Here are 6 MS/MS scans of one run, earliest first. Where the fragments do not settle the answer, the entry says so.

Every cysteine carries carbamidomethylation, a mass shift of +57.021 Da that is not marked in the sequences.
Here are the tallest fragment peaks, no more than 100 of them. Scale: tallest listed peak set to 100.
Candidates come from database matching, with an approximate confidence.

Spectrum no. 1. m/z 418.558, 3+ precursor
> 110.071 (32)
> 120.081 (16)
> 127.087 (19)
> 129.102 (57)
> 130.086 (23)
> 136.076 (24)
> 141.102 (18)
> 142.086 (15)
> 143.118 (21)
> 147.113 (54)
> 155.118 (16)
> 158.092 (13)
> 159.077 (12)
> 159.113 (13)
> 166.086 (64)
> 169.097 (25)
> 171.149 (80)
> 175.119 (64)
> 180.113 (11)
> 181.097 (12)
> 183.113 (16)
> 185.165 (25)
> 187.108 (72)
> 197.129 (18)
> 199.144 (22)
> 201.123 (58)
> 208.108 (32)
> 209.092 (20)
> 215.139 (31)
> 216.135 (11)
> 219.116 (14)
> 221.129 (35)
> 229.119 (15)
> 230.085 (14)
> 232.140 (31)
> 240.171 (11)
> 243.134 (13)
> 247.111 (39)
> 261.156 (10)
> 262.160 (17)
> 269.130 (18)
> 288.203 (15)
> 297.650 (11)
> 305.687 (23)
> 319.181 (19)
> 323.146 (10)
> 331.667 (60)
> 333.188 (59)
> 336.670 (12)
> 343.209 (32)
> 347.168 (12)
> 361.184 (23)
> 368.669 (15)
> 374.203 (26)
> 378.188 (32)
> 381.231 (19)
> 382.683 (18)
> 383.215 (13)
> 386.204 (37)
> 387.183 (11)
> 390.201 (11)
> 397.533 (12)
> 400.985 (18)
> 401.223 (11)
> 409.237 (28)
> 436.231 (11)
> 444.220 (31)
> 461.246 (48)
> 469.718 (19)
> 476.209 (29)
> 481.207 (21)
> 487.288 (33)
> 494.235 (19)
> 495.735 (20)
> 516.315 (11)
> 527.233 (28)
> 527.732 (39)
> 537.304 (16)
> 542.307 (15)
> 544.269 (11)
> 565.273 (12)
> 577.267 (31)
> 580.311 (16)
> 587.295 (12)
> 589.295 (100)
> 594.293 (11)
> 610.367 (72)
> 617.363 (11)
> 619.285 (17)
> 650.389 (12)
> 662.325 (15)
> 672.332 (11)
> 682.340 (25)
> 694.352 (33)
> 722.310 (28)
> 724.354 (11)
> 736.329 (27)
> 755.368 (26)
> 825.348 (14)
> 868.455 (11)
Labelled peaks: y1 175.119, y3 333.188, y4 461.246, b2 215.139, b5 580.311, b6 694.352, y1-NH3 158.092, y4-NH3 444.220, y5-H2O 542.307, b2-H2O 197.129, imm H 110.071
Possible sequences:
  TIHEVNVQGTR: 90%
Intensity explained: 14% | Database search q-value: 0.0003 | Protein match: 3 beta-hydroxysteroid dehydrogenase type 7 (HSD3B7, Q9H2F3) | Location: 100-110 | Organism: Homo sapiens | Order not fixed by the main ion series: T1-I2, H3-V5, G9-T10

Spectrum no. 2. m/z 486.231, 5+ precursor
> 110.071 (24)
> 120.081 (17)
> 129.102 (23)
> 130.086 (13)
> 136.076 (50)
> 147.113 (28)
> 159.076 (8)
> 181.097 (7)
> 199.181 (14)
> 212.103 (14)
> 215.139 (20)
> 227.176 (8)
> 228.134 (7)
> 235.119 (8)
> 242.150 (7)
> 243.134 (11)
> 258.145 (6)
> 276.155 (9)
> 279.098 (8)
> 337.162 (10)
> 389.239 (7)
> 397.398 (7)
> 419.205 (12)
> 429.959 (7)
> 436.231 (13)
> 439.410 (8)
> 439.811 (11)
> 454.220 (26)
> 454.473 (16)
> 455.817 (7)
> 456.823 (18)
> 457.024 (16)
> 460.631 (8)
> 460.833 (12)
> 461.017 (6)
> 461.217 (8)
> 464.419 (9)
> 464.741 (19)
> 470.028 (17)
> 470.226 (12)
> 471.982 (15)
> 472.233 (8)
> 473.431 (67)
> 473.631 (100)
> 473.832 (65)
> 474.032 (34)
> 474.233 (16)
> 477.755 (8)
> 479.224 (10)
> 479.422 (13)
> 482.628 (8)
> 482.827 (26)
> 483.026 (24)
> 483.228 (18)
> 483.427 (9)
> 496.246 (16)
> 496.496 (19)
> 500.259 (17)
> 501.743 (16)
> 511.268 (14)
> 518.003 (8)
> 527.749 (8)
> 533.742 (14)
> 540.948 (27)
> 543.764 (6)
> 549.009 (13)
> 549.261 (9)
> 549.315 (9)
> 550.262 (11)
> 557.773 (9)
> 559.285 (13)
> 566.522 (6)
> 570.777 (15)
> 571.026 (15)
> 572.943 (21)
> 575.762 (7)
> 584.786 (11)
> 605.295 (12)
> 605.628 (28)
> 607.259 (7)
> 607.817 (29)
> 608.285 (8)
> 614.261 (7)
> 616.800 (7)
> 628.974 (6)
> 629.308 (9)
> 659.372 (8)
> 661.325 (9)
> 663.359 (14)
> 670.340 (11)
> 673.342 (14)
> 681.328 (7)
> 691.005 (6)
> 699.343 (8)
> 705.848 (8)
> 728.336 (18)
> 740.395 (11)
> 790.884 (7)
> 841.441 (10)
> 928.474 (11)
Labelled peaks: y1 147.113, y2 276.155, y3 389.239, y7++ 454.220, y9++ 559.285, y10++ 607.817, y11++ 681.328, y14+++ 572.943, y15+++ 605.295, y16+++ 628.974, y17+++ 661.325, y20^5 456.823, b6 614.261, b10++ 533.742, b11++ 607.259, y1-H2O 129.102, y1-NH3 130.086, y2-H2O 258.145, b2-CH4SO 181.097, b5-CH4SO 479.224, b6-CH4SO 550.262, precursor-CH4SO^5 473.431, precursor-H2O^5 482.628, precursor-NH3^5 482.827, imm H 110.071, imm F 120.081, y20^5 isotope 457.024, precursor-CH4SO^5 isotope 473.631, precursor-CH4SO^5 2nd isotope 473.832, precursor-CH4SO^5 3rd isotope 474.032, precursor-NH3^5 isotope 483.026, precursor-NH3^5 2nd isotope 483.228, precursor-NH3^5 3rd isotope 483.427, y16+++ isotope 629.308
Possible sequences:
  M[+15.9949]PNSPAPHFAM[+15.9949]PPIHEDHLEK: 99%
Intensity explained: 47% | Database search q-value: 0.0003 | Protein match: Beta/gamma crystallin domain-containing protein 1 (CRYBG1, Q9Y4K1) | Location: 1130-1150 | Organism: Homo sapiens | Order not fixed by the main ion series: P2-S4, H8-A10, P13-I14, H15-H18

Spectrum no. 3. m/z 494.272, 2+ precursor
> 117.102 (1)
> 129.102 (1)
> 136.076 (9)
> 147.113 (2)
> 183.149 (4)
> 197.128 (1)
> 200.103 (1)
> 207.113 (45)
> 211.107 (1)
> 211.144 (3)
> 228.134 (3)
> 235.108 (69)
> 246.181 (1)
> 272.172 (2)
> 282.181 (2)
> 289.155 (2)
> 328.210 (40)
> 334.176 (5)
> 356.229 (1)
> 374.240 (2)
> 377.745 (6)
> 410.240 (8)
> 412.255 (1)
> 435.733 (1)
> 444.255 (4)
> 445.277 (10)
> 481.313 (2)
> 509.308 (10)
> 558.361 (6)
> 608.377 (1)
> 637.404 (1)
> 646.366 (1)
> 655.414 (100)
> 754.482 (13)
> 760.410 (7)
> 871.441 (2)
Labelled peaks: y2 272.172, y5 646.366, y6 760.410, b2 228.134, y7-NH3 871.441, b2-NH3 211.107
Possible sequences:
  VQNFNLPR: 90%
Intensity explained: 4% | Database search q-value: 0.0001 | Protein match: Guanylate-binding protein 5 (GBP5, Q96PP8) | Location: 214-221 | Organism: Homo sapiens | Order not fixed by the main ion series: V1-Q2, F4-L6, P7-R8
Apparently also in the isolation window: AYVPIAQVK, charge 2, m/z 494.79; its peaks: y1 147.113, b2 235.108, y2 246.181, b3 334.176, y3 374.240, y4 445.277, y5 558.361, y6 655.414, y7 754.482

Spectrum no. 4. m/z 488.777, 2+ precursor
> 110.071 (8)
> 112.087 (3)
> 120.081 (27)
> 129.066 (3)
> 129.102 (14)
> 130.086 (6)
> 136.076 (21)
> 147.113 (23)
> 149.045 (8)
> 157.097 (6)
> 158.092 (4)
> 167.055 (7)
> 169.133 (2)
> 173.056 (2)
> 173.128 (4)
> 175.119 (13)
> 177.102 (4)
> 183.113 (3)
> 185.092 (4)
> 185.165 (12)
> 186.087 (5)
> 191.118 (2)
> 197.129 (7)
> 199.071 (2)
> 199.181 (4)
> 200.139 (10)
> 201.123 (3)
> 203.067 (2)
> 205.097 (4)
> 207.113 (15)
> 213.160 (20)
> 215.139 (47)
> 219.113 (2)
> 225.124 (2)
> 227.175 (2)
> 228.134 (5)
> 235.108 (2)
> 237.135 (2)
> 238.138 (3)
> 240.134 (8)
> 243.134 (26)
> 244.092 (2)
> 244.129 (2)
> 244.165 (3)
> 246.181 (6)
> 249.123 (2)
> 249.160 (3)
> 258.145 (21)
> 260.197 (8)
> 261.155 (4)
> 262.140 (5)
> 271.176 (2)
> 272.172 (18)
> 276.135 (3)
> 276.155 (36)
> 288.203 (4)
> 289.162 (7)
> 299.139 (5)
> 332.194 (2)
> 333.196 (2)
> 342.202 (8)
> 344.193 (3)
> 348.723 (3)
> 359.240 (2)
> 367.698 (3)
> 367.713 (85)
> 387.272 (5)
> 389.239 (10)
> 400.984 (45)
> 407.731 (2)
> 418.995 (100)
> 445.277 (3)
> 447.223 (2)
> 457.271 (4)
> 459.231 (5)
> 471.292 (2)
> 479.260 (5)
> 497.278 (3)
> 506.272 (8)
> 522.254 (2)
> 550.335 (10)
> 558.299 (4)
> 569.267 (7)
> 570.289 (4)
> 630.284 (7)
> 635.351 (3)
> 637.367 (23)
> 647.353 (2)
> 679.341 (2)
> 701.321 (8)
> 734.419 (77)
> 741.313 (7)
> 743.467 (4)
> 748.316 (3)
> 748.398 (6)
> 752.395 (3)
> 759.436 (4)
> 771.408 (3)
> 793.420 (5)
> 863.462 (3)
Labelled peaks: y1 175.119, y2 288.203, y3 387.272, y4 550.335, y5 637.367, y6 734.419, y6++ 367.713, y7 863.462, b2 243.134, y1-NH3 158.092, y2-NH3 271.176, b2-H2O 225.124, a2 215.139, internal PSYV 447.223, imm R-NH3 112.087, imm Y 136.076
Possible sequences:
  LEPSYVIR: 80%
  LEPSYVLR: 20%

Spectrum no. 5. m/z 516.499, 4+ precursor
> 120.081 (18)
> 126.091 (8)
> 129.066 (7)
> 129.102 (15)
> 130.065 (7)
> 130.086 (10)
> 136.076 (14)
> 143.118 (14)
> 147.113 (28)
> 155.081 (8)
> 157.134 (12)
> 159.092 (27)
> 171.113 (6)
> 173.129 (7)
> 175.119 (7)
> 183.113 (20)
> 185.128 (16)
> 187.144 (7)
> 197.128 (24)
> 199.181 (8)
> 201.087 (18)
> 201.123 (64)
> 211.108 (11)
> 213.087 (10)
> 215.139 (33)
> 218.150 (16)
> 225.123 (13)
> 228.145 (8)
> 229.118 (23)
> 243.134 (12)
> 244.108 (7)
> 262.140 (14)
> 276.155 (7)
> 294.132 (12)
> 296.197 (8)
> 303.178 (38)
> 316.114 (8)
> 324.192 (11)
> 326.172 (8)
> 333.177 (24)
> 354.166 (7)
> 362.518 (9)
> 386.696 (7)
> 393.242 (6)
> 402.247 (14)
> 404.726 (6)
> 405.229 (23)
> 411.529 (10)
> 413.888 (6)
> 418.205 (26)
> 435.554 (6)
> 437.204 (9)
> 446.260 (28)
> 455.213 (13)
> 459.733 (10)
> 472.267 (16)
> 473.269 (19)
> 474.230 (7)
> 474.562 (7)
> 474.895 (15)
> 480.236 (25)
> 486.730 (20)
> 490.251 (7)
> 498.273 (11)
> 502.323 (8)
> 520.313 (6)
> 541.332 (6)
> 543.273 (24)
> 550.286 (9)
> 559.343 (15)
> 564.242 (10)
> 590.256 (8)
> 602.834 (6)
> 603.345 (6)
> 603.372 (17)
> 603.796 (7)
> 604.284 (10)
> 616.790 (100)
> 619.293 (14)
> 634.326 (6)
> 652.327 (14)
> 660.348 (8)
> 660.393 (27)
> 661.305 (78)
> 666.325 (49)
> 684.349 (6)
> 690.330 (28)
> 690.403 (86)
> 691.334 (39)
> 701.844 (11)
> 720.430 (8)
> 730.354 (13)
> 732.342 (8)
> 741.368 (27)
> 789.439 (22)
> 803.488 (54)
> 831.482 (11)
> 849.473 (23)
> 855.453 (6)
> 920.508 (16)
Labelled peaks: y1 175.119, y2 303.178, y3 418.205, y4 604.284, y5 661.305, y6 732.342, b4 564.242, b8++ 486.730, b9++ 543.273, b9+++ 362.518, b10++ 616.790, b10+++ 411.529, b11++ 666.325, b12++ 701.844, b13++ 730.354, y4-NH3++ 294.132, y13-H2O++ 741.368, imm Y 136.076, imm W 159.092
Possible sequences:
  YREDLSAHLM[+15.9949]VAGWDQR: 99%
Intensity explained: 29% | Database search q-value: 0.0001 | Protein match: Proteasome subunit beta type-9 (PSMB9, P28065) | Location: 110-126 | Organism: Homo sapiens | Order not fixed by the main ion series: Y1-D4, L5-H8
Apparently also in the isolation window: ARPFPDGLAEDIDK, charge 3, m/z 515.26; its peaks: y1 147.113, b2 228.145, y2 262.140, b4 472.267, y4 490.251, y5 619.293, b6 684.349, y6 690.330

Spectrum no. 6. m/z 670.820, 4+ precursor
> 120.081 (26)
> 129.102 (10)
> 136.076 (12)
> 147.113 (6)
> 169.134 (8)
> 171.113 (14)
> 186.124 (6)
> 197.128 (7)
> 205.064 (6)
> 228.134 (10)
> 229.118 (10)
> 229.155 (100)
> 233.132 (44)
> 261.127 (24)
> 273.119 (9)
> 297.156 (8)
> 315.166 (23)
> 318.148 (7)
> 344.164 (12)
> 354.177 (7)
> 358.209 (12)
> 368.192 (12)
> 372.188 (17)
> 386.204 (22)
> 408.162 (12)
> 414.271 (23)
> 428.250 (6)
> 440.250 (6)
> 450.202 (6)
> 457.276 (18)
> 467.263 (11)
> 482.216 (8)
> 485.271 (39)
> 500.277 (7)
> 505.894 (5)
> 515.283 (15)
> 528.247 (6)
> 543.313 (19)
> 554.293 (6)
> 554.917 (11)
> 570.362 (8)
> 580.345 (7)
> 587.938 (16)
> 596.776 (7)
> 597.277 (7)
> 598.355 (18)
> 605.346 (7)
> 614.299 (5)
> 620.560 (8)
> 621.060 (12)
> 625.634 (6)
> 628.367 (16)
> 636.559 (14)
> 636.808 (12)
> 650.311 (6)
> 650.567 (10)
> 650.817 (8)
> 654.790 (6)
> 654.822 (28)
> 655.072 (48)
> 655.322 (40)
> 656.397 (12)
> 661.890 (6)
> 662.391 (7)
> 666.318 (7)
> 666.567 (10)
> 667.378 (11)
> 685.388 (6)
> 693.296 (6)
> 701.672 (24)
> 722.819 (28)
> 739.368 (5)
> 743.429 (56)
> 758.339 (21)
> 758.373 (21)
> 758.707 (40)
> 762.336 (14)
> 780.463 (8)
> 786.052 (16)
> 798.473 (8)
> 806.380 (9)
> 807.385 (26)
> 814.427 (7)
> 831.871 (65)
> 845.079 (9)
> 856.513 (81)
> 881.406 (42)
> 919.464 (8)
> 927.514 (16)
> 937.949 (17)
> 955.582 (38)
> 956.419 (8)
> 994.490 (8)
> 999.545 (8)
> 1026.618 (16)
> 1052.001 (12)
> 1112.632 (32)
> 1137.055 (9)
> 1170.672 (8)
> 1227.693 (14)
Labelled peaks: y7 762.336, y8++ 450.202, y9 956.419, y10++ 528.247, y11++ 596.776, y13++ 722.819, y13+++ 482.216, y14++ 758.339, y14+++ 505.894, y15++ 831.871, y15+++ 554.917, y16++ 881.406, y16+++ 587.938, y17++ 937.949, y17+++ 625.634, y18++ 994.490, y19++ 1052.001, y19+++ 701.672, y20+++ 739.368, y21++ 1137.055, y21+++ 758.373, y22+++ 807.385, y23+++ 845.079, b2 261.127, b3 408.162, b6 693.296, b7 806.380, b8 919.464, b2-CH4SO 197.128, b3-CH4SO 344.164, a2 233.132, precursor-CH4SO++++ 654.822, precursor-H2O++++ 666.318, precursor-NH3++++ 666.567, internal GQS 273.119, internal LM[+15.9949]G 318.148, imm F 120.081, y11++ isotope 597.277, precursor-CH4SO++++ isotope 655.072, precursor-CH4SO++++ 2nd isotope 655.322, y21+++ isotope 758.707
Possible sequences:
  M[+15.9949]LM[+15.9949]GLDLLVFAHDHVGHGQSEGER: 99%
Intensity explained: 44% | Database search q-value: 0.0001 | Protein match: Monoglyceride lipase (MGLL, Q99685) | Location: 64-87 | Organism: Homo sapiens | Order not fixed by the main ion series: H12-D13, G18-R24
Apparently also in the isolation window: LGGSAVISLEGKPL, charge 2, m/z 670.89; its peaks: b2 171.113, b3 228.134, y2 229.155, b4 315.166, b5 386.204, y4 414.271, b6 485.271, y5 543.313, b7 598.355, y6 656.397, b8 685.388, y7 743.429, b9 798.473, y8 856.513, b10 927.514, y9 955.582, y10 1026.618, b12 1112.632, y12 1170.672, y13 1227.693

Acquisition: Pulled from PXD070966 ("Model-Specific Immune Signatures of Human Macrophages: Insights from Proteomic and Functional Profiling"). The biological source of the sample is Homo sapiens. Recorded for this sample: material: PBMC-derived macrophages; treatment: IFN-gamma; dose: 10 ng/mL; time: 48 h; medium: RPMI-1640 with 5% human serum and M-CSF. Proteins were proteolysed with trypsin. Spectra were recorded on Orbitrap Exploris 480 using HCD fragmentation.